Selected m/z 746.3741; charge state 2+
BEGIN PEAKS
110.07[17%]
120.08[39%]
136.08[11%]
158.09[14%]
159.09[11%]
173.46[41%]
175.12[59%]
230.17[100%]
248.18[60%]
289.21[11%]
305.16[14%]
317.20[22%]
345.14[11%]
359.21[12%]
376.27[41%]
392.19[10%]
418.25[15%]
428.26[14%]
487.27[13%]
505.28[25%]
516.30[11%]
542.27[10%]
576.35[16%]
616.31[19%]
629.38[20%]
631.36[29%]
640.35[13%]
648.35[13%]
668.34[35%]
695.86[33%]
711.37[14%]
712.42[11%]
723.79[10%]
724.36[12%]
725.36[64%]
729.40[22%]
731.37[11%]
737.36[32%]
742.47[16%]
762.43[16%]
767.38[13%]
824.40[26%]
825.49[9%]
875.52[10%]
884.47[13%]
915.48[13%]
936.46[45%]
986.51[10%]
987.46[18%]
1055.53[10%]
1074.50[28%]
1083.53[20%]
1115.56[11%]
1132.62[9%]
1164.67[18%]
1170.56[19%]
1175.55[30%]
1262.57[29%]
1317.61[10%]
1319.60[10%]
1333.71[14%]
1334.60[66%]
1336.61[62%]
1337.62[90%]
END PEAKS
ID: [+229.1629]-STSYGPNFSFR
Assignment confidence: high
Other candidates: none close
Calculated monoisotopic mass: 1490.7357 Da
Matched intensity: 45%
Backbone bonds with an ion: 9 of 10
Protein's organism: Chaetomium thermophilum
Neutral mass: 1490.734 Da
Identified fragments: tag ion = 230.17 | b5 = 725.36 | y1 = 175.12 | b7 = 936.46 | imm(F) = 120.08 | b4 = 668.34 | precursor-H2O^2 = 737.36 | y10 = 1175.55 | y9 = 1074.50 | y7 = 824.40 | b3 = 505.28 | b1 = 317.20 | b8 = 1083.53 | b9 = 1170.56 | y8 = 987.46 | b2 = 418.25 | y2-NH3 = 305.16 | y1-NH3 = 158.09 | a4 = 640.35 | y6 = 767.38 | b3-H2O = 487.27 | a1 = 289.21 | imm(Y) = 136.08 | a8 = 1055.53 | y3-NH3 = 392.19

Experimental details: The biological source of the sample is Thermochaetoides thermophila. Sample details: strain: CGMCC 3.17990; material: mycelium; medium: CCM medium; time: 3 days growth; temperature: 30, 50 and 55 °C mixed in one TMT set; fraction: 6. Proteolysis was carried out with trypsin. MS instrument: Q Exactive Plus | fragmentation: HCD.